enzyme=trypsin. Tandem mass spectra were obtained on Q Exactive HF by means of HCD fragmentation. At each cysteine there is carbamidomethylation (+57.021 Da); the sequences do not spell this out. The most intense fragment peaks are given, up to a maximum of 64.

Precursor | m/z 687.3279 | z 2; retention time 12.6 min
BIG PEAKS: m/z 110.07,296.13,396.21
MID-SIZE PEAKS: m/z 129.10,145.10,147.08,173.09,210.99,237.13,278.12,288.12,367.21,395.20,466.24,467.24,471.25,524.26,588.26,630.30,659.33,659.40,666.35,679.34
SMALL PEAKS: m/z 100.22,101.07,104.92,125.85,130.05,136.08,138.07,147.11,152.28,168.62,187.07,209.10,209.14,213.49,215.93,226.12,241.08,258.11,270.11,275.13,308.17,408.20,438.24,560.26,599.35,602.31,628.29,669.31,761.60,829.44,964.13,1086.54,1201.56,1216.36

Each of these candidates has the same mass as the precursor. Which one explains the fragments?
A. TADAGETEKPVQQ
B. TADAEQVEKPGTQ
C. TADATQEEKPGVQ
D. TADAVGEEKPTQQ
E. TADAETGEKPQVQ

A: TADAGETEKPVQQ. b and y ions matched to peaks: 9 for A, 6 for B, 6 for C, 6 for D and 7 for E.

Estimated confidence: 99%
What each peak is:
101.07  imm Q
130.05  y1-NH3
145.10  a2
147.08  y1
173.09  b2
258.11  y2-NH3
270.11  b3-H2O
275.13  y2
288.12  b3
471.25  y4
599.35  y5
628.29  y12-NH3^2
829.44  y7
1086.54  y10
1201.56  y11